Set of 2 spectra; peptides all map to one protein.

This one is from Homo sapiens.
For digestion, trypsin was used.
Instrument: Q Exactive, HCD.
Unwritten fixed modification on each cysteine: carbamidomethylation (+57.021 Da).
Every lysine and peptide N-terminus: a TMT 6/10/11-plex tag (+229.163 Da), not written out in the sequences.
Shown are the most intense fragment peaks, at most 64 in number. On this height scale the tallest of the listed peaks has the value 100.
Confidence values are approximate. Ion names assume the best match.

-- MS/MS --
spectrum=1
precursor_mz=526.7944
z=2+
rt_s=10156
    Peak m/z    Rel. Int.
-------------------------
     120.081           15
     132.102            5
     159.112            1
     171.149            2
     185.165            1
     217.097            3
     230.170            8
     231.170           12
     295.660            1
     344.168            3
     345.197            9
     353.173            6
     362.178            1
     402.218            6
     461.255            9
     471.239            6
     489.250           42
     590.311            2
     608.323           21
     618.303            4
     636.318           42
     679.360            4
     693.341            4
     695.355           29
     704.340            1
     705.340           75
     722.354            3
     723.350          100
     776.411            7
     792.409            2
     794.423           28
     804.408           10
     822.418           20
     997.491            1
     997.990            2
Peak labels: 120.081 imm F, 132.102 y1, 230.170 tag ion, 231.170 y2, 345.197 b1, 402.218 b2, 461.255 a3, 471.239 b3-H2O, 489.250 b3, 608.323 a4, 618.303 b4-H2O, 636.318 b4, 695.355 a5, 705.340 b5-H2O, 723.350 b5, 794.423 a6, 804.408 b6-H2O, 822.418 b6
Candidate: DGSFSVVI
Match probability: 99%

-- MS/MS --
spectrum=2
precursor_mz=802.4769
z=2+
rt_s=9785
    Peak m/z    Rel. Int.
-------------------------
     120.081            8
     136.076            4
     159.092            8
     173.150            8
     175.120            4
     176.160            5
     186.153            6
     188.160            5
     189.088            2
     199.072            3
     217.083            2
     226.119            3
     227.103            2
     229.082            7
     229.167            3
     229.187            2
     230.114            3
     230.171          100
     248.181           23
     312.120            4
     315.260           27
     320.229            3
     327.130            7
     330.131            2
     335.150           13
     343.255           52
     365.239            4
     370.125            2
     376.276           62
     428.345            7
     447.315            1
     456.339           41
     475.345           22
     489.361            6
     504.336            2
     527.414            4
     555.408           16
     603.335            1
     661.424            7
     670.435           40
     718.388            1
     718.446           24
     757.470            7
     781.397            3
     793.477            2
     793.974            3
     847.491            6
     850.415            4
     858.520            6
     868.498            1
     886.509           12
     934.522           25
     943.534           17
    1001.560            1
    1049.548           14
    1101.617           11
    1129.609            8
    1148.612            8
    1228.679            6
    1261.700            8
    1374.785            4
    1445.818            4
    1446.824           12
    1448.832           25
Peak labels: 159.092 imm W, 189.088 internal SE-CO, 199.072 internal SE-H2O, 217.083 internal SE, 230.171 tag ion, 315.260 a1, 343.255 b1, 376.276 y1, 428.345 a2, 456.339 b2, 475.345 y2, 527.414 a3, 555.408 b3, 661.424 y3, 670.435 b4, 718.446 y4, 757.470 b5, 793.477 parent-H2O 2+, 847.491 y5, 858.520 a6, 868.498 b6-H2O, 886.509 b6, 934.522 y6, 943.534 b7, 1049.548 y7, 1101.617 a8, 1129.609 b8, 1148.612 y8, 1228.679 b9, 1261.700 y9
Candidate: LLVDSEGWVK
Match probability: 99%

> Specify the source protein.
Polymeric immunoglobulin receptor (PIGR, P01833).

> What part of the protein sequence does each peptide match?
DGSFSVVI (305-312), LLVDSEGWVK (397-406).

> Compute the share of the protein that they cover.
18 of 764 residues (2%).